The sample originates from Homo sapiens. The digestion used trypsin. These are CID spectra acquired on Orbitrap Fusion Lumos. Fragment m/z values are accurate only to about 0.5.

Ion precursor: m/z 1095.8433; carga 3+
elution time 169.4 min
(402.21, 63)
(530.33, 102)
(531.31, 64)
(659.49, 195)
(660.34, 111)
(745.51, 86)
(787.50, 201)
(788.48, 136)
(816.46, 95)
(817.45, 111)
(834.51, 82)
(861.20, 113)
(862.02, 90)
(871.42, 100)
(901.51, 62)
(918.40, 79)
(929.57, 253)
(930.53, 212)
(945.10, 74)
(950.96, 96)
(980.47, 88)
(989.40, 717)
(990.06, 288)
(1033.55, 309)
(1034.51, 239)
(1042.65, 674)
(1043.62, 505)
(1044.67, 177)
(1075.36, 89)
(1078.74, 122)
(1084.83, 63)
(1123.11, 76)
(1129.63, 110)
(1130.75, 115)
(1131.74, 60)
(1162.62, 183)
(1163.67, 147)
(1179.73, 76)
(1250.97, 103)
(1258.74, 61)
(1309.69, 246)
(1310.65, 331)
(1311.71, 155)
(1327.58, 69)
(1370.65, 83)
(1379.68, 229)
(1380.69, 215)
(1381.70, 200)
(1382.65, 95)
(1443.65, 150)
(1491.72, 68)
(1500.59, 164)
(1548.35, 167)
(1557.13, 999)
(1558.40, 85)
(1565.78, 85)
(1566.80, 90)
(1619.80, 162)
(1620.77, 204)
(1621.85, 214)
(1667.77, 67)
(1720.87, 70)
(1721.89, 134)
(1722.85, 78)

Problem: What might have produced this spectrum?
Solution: (tmt)-QEEEALLSEM(ox)DVTGQAFEDMQEQNIR (99%)

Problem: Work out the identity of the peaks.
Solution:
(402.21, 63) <y3>
(530.33, 102) <y4>
(531.31, 64) <unknown>
(659.49, 195) <y5>
(660.34, 111) <y5+i>
(745.51, 86) <b4>
(787.50, 201) <y6>
(788.48, 136) <unknown>
(816.46, 95) <b5>
(817.45, 111) <unknown>
(834.51, 82) <unknown>
(861.20, 113) <b13^2>
(862.02, 90) <unknown>
(871.42, 100) <unknown>
(901.51, 62) <unknown>
(918.40, 79) <y7>
(929.57, 253) <b6>
(930.53, 212) <unknown>
(945.10, 74) <unknown>
(950.96, 96) <unknown>
(980.47, 88) <unknown>
(989.40, 717) <b16^2>
(990.06, 288) <unknown>
(1033.55, 309) <y8>
(1034.51, 239) <y8+i>
(1042.65, 674) <b7>
(1043.62, 505) <b7+i>
(1044.67, 177) <unknown>
(1075.36, 89) <unknown>
(1078.74, 122) <unknown>
(1084.83, 63) <unknown>
(1123.11, 76) <unknown>
(1129.63, 110) <b8>
(1130.75, 115) <unknown>
(1131.74, 60) <unknown>
(1162.62, 183) <y9>
(1163.67, 147) <y9+i>
(1179.73, 76) <unknown>
(1250.97, 103) <unknown>
(1258.74, 61) <b9>
(1309.69, 246) <y10>
(1310.65, 331) <unknown>
(1311.71, 155) <unknown>
(1327.58, 69) <unknown>
(1370.65, 83) <unknown>
(1379.68, 229) <unknown>
(1380.69, 215) <y11>
(1381.70, 200) <y11+i>
(1382.65, 95) <unknown>
(1443.65, 150) <unknown>
(1491.72, 68) <y12-17>
(1500.59, 164) <unknown>
(1548.35, 167) <unknown>
(1557.13, 999) <unknown>
(1558.40, 85) <unknown>
(1565.78, 85) <y13>
(1566.80, 90) <y13+i>
(1619.80, 162) <b12>
(1620.77, 204) <unknown>
(1621.85, 214) <unknown>
(1667.77, 67) <unknown>
(1720.87, 70) <b13>
(1721.89, 134) <unknown>
(1722.85, 78) <unknown>

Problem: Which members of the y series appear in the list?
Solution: y3, y4, y5, y6, y7, y8, y9, y10, y11 and y13.